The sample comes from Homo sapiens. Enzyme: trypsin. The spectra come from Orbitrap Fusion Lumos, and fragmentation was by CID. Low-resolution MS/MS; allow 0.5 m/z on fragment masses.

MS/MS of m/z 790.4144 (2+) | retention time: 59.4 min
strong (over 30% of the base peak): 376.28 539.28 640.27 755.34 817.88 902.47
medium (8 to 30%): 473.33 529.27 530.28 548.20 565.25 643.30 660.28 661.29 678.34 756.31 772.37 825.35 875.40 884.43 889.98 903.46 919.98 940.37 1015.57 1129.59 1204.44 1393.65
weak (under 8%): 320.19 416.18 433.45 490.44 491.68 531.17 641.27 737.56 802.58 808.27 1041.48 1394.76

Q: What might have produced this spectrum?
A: YSSLNLFDTYK[+229.1629] (99%)

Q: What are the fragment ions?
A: b3-H2O 320.19 | y1 376.28 | y2 539.28 | b5-NH3 548.20 | b5 565.25 | y3 640.27 | y3 M+1 641.27 | b6-H2O 660.28 | b6-NH3 661.29 | b6 678.34 | y4 755.34 | y4 M+1 756.31 | b7-NH3 808.27 | b7 825.35 | y5-H2O 884.43 | y5 902.47 | y5 M+1 903.46 | b8 940.37 | y6 1015.57 | b9 1041.48 | y7 1129.59 | b10 1204.44

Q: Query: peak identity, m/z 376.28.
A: It is y1 at m/z 376.28: the last residue (K), charge 1+.

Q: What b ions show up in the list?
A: b5, b6, b7, b8, b9 and b10.

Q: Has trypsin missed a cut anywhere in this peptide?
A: Count: 0.